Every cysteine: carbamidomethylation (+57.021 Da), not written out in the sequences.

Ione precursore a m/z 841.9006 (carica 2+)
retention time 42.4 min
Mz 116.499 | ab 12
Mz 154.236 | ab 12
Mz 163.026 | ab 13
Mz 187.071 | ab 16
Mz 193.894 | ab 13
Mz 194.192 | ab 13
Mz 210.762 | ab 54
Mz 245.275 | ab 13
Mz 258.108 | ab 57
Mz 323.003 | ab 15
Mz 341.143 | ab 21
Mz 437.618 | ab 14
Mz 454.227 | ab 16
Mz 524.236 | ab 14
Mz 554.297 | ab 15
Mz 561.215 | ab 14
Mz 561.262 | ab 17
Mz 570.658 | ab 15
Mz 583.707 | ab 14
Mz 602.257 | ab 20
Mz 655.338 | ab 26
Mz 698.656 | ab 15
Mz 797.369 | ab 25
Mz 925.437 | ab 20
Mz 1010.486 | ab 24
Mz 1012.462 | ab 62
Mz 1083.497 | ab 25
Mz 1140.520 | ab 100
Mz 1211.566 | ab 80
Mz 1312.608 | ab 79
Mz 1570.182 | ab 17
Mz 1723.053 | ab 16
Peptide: ADALTAGASQFETSASR - 0.99
Bond coverage: 9 of 16
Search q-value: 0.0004
Measured neutral mass: 1681.787 Da
What each peak is:
1140.52: y(11)
1211.57: y(12)
1312.61: y(13)
1012.46: y(9)
258.11: b(3)
1083.50: y(10)
797.37: y(7)
925.44: y(8)
187.07: b(2)
454.23: b(5)-H2O

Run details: This one is from Actinia fragacea. Conditions of this sample: extract: SDT buffer protein extract, trypsin digest. Protein cleavage by trypsin. MS used: Q Exactive HF.